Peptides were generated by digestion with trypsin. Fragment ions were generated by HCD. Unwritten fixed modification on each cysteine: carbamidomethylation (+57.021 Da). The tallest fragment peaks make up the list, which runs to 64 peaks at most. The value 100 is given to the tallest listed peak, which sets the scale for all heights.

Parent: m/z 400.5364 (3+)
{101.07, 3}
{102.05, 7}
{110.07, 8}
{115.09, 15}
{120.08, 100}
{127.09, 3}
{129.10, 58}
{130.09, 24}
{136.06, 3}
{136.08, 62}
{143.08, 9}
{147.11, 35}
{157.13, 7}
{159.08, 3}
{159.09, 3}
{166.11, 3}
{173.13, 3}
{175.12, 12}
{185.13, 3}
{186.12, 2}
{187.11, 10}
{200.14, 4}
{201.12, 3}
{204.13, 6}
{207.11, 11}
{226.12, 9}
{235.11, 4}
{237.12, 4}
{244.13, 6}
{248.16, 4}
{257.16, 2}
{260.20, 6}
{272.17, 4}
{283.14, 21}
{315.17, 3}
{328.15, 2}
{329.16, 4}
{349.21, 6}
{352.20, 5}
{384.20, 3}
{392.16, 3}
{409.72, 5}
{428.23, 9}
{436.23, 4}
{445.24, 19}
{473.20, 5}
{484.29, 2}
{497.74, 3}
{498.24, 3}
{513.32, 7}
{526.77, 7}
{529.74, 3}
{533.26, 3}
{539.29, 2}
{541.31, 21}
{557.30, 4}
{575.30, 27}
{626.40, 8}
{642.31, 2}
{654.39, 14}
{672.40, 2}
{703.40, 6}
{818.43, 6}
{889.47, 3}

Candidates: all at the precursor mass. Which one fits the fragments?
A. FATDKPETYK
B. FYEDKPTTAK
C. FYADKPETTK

C, FYADKPETTK. Matched b and y ion counts: 2 for A, 4 for B and 11 for C.

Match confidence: almost certain
Labelled peaks:
immonium E: 102.05
immonium F: 120.08
y1-H2O: 129.10
y1-NH3: 130.09
immonium Y: 136.08
y1: 147.11
int. YA-CO: 207.11
int. YA: 235.11
int. DK: 244.13
y2: 248.16
a2: 283.14
int. ADK: 315.17
int. PET: 328.15
y3: 349.21
y6++: 352.20
y7++: 409.72
y8-H2O++: 436.23
y8++: 445.24
y9++: 526.77
y5-H2O: 557.30
y5: 575.30
y6: 703.40
y7: 818.43
y8: 889.47